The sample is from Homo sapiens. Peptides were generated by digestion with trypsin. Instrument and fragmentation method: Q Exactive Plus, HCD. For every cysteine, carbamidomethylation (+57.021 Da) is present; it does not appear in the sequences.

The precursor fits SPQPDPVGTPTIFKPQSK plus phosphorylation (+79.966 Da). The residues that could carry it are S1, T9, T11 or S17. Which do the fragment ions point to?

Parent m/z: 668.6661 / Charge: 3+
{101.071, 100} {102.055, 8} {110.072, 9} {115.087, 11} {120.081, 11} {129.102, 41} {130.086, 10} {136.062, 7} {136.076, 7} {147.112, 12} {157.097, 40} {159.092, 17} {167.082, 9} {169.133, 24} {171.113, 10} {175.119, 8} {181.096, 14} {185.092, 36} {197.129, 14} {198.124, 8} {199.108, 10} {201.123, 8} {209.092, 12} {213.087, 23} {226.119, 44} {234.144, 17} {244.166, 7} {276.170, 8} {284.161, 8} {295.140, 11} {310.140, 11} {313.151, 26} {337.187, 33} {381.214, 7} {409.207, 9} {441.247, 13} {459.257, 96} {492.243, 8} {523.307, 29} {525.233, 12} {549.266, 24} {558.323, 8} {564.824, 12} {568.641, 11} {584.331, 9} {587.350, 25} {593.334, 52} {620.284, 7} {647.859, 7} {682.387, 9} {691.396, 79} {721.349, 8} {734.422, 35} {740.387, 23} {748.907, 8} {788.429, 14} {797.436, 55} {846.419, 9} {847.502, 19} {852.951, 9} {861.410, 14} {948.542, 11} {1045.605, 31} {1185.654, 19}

The site turns out to be T9: SPQPDPVGT[+79.9663]PTIFKPQSK. There is a fit between y9++ at 523.307, y8 at 948.542 and y9 at 1045.605 and T9, and none between y9++ at 523.307, y8 at 948.542 and y9 at 1045.605 and T11. b2 at 185.092, b3 at 313.151 and y13++ at 740.387 can be matched with the modification on T9, but not with it on S1. Checked against y4 at 459.257, y6 at 734.422 and y9 at 1045.605: T9 fits, no fit for S17.

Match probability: 0.99
Fragment assignments:
101.071: imm(Q)
120.081: imm(F)
129.102: y1-H2O
130.086: y1-NH3
147.112: y1
157.097: a2
167.082: b2-H2O
169.133: PV-CO internal
171.113: PT-CO internal
181.096: PT-H2O internal
185.092: b2
197.129: PV internal
198.124: PQ-CO internal
199.108: PT internal
213.087: PD internal
226.119: PQ internal
234.144: y2
276.170: FK internal
295.140: b3-H2O
310.140: PDP internal
313.151: b3
409.207: PDPV internal
441.247: y4-H2O
459.257: y4
523.307: y9++
525.233: b5
564.824: y10-H3PO4++
587.350: y5
593.334: y11-H3PO4++
691.396: y13-H3PO4++
721.349: b7
734.422: y6
740.387: y13++
748.907: y14-H3PO4++
797.436: y15-H3PO4++
846.419: y15++
847.502: y7
861.410: b9-H3PO4
948.542: y8
1045.605: y9
1185.654: y11-H3PO4